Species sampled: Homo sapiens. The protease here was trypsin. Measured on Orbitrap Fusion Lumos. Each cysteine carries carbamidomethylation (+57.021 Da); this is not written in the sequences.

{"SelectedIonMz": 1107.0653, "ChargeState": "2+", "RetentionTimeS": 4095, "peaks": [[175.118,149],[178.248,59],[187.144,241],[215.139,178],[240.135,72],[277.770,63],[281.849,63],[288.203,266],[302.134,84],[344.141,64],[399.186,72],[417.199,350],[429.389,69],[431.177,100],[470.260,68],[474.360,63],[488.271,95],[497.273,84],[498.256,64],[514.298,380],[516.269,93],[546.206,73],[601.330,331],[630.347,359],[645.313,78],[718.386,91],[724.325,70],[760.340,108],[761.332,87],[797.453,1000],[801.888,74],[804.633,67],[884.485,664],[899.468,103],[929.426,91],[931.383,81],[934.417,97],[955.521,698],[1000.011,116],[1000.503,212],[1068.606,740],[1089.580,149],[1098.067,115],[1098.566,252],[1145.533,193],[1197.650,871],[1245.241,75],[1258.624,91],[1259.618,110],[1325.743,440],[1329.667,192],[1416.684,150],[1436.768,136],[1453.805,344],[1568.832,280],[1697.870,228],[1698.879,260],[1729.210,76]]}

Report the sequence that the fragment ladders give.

From precursor m/z 1107.0653 and charge 2+, the neutral mass comes to 2212.116 Da.

y-ion series, C-terminus onward, starting at 19.018 (water plus a proton):
y1 175.118: +156.100 = R
y2 288.203: +113.085 = L/I
y4 514.298: +226.095 = a gap (could be E + P, in either order)
y5 601.330: +87.032 = S
y7 797.453: +196.123 = a gap (could be P + V, in either order)
y8 884.485: +87.032 = S
y9 955.521: +71.036 = A
y10 1068.606: +113.085 = L/I
y11 1197.650: +129.044 = E
y12 1325.743: +128.093 = K
y13 1453.805: +128.062 = Q
y14 1568.832: +115.027 = D
y15 1697.870: +129.038 = E
What remains between the final y ion and the whole peptide (MH+)? 515.25 = an open gap

Start at 1.007 (a proton) and follow the b series from the N-terminus:
b2 215.139: +214.132 = a gap (could be L/I + T, in either order)
b4 417.199: +202.060 = a gap (could be A + M, or D + S, in either order)
b5 516.269: +99.070 = V
b6 645.313: +129.044 = E
b7 760.340: +115.027 = D
b 1145.533: +385.193 = an open gap
b 1258.624: +113.091 = L/I
b 1329.667: +71.043 = A
b 1416.684: +87.017 = S

That gives [gap 214.132][gap 202.060]VEDQKELAS[gap 196.123]S[gap 226.095]LR; these steps do not settle the rest. L = Leu or Ile.

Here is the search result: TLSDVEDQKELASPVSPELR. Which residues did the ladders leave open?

TL accounts for the 214.132 gap (calc. 214.132).
SD accounts for the 202.060 gap (calc. 202.059).
PV accounts for the 196.123 gap (calc. 196.121).
PE accounts for the 226.095 gap (calc. 226.095).
The whole peptide comes to 2212.122 Da, against 2212.116 measured.

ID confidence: high
Peak identities:
175.118  y_1
187.144  a_2
215.139  b_2
288.203  y_2
302.134  SDV internal
399.186  b_4-H2O
417.199  b_4
431.177  SDVE internal
488.271  a_5
497.273  y_4-NH3
498.256  b_5-H2O
514.298  y_4
516.269  b_5
601.330  y_5
645.313  b_6
760.340  b_7
797.453  y_7
884.485  y_8
955.521  y_9
1000.011  y_18++
1068.606  y_10
1098.067  parent-H2O++
1098.566  parent-NH3++
1145.533  b_10
1197.650  y_11
1258.624  b_11
1259.618  b_11 13C
1325.743  y_12
1329.667  b_12
1416.684  b_13
1436.768  y_13-NH3
1453.805  y_13
1568.832  y_14
1697.870  y_15
1698.879  y_15 13C